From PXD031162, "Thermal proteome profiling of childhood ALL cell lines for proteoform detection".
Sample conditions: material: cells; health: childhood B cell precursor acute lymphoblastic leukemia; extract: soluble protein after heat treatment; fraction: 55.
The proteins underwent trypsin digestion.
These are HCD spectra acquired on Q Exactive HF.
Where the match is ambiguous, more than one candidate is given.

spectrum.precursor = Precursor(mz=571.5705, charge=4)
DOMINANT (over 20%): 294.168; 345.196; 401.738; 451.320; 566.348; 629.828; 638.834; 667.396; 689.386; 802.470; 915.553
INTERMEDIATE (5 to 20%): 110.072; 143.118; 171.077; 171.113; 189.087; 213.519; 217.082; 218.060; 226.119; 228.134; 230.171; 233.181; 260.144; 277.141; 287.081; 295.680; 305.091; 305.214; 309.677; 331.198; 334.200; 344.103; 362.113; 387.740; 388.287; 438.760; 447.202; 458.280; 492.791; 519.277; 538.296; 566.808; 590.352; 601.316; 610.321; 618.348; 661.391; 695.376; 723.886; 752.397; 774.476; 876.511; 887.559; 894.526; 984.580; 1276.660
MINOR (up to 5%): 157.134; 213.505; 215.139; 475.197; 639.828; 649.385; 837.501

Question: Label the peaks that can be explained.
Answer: 451.320 y1; 566.348 y2; 667.396 y3; 334.200 y3 2+; 837.501 y5; 894.526 y6; 294.168 b2; 519.277 b4; 260.144 b4 2+; 618.348 b5; 309.677 b5 2+; 689.386 b6; 345.196 b6 2+; 802.470 b7; 401.738 b7 2+; 915.553 b8; 458.280 b8 2+; 538.296 b9 2+; 566.808 b10 2+; 610.321 b11 2+; 1276.660 b12; 638.834 b12 2+; 695.376 b13 2+; 723.886 b14 2+; 752.397 b15 2+; 649.385 y3-H2O; 876.511 y6-H2O; 438.760 y6-H2O 2+; 277.141 b2-NH3; 601.316 b5-NH3; 629.828 b12-H2O 2+; 590.352 a5; 661.391 a6; 774.476 a7; 887.559 a8; 143.118 int. VA-CO; 171.113 int. VA; 189.087 int. TD-CO; 215.139 int. LT; 217.082 int. TD; 218.060 int. C(cam)G; 226.119 int. PQ; 228.134 int. QV; 287.081 int. C(cam)GS-H2O; 305.091 int. C(cam)GS; 362.113 int. C(cam)GSG; 110.072 immonium H; 305.214 cleaved tag

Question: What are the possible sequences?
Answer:
#1 HRPQVAIIC(cam)GSGLGGLTDK(tmtpro) 0.99